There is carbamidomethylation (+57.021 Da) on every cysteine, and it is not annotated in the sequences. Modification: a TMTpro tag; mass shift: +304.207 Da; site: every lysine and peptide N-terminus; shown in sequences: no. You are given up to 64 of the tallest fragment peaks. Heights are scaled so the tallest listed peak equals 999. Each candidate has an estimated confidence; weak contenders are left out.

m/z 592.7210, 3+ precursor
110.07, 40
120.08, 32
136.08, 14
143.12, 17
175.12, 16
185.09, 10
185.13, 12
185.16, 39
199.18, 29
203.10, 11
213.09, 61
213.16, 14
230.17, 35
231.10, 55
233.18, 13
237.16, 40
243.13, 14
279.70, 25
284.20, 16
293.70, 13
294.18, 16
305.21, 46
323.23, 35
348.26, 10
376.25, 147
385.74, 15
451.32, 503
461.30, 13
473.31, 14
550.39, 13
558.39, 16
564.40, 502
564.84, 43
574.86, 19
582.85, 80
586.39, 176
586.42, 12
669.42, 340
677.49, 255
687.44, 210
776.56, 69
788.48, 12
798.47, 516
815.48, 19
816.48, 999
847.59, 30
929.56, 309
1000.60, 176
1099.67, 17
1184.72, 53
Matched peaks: 451.32 is y1; 564.40 is y2; 677.49 is y3; 776.56 is y4; 847.59 is y5; 376.25 is b1; 473.31 is b2; 586.39 is b3; 687.44 is b4; 816.48 is b5; 929.56 is b6; 1000.60 is b7; 1099.67 is b8; 669.42 is b4-H2O; 798.47 is b5-H2O; 348.26 is a1; 558.39 is a3; 788.48 is a5; 185.13 is LA internal; 185.16 is VI-CO internal; 203.10 is TE-CO internal; 213.09 is TE-H2O internal; 213.16 is VI internal; 231.10 is TE internal; 243.13 is EL internal; 284.20 is LAV internal; 305.21 is whole tag
Potential peptides: {"APITELAVIIK": 0.99}
Theoretical neutral mass: 1775.1418 Da | Error: -0.3 ppm | Matched intensity: 88% | Source protein: DENN domain-containing protein 4C isoform X1 (DENND4C, A0A9F5MWF9) | Measured neutral mass: 1775.141 Da | Order not fixed by the main ion series: none

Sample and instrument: Species sampled: Python bivittatus. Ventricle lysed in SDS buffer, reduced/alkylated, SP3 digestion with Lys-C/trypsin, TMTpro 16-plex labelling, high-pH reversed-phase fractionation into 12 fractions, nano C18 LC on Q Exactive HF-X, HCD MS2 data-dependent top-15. Peptides were produced with trypsin as the protease. Tandem mass spectra were obtained on Q Exactive HF-X. Charge deconvolution was applied to those fragments whose charge was readable.